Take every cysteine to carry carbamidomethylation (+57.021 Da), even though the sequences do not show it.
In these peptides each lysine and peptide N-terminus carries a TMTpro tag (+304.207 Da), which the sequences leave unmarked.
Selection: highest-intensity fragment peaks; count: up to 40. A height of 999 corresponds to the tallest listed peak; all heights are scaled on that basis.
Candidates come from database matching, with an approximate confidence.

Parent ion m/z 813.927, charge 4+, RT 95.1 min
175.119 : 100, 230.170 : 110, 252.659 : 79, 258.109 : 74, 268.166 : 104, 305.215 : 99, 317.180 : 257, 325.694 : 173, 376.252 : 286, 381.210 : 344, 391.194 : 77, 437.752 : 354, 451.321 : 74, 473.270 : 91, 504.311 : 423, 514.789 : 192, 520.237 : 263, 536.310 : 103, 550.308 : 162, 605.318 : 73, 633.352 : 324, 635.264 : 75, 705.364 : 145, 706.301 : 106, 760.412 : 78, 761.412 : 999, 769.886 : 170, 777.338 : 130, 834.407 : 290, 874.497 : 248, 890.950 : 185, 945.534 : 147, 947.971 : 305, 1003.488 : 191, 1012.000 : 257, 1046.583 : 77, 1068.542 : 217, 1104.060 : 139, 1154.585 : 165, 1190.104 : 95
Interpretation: AQEQLATALQNLEEAEKAADESER
Confidence: near certain, 99%
Molecular formula: C124[13C]14H228N34[15N]4O51
Calculated mass: 3251.6767 Da
Share of listed intensity explained: 73%
Source protein: Tropomyosin alpha-4 chain (Tpm4, Q6IRU2)
Position in protein: 66-89
Precursor neutral mass: 3251.679 Da
Stretches of unproven order: A15-E16, S22-E23
Labelled peaks:
175.119 : 100 = y1, 230.170 : 110 = ?, 252.659 : 79 = ?, 258.109 : 74 = int QE, 268.166 : 104 = ?, 305.215 : 99 = whole tag, 317.180 : 257 = ?, 325.694 : 173 = ?, 376.252 : 286 = b1, 381.210 : 344 = ?, 391.194 : 77 = y3, 437.752 : 354 = ?, 451.321 : 74 = ?, 473.270 : 91 = ?, 504.311 : 423 = b2, 514.789 : 192 = ?, 520.237 : 263 = y4, 536.310 : 103 = ?, 550.308 : 162 = ?, 605.318 : 73 = y8++, 633.352 : 324 = b3, 635.264 : 75 = y5, 705.364 : 145 = y10++, 706.301 : 106 = y6, 760.412 : 78 = ?, 761.412 : 999 = b4, 769.886 : 170 = y11++, 777.338 : 130 = y7, 834.407 : 290 = y12++, 874.497 : 248 = b5, 890.950 : 185 = y13++, 945.534 : 147 = b6, 947.971 : 305 = y14++, 1003.488 : 191 = y15-NH3++, 1012.000 : 257 = y15++, 1046.583 : 77 = b7, 1068.542 : 217 = y16++, 1104.060 : 139 = y17++, 1154.585 : 165 = y18++, 1190.104 : 95 = y19++

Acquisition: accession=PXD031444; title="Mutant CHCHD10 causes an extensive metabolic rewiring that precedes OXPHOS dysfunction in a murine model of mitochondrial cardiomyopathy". Sample organism: Mus musculus. Sample details: material: heart. Cleavage enzyme: trypsin. Precursors were fragmented using HCD; instrument: Orbitrap Fusion Lumos.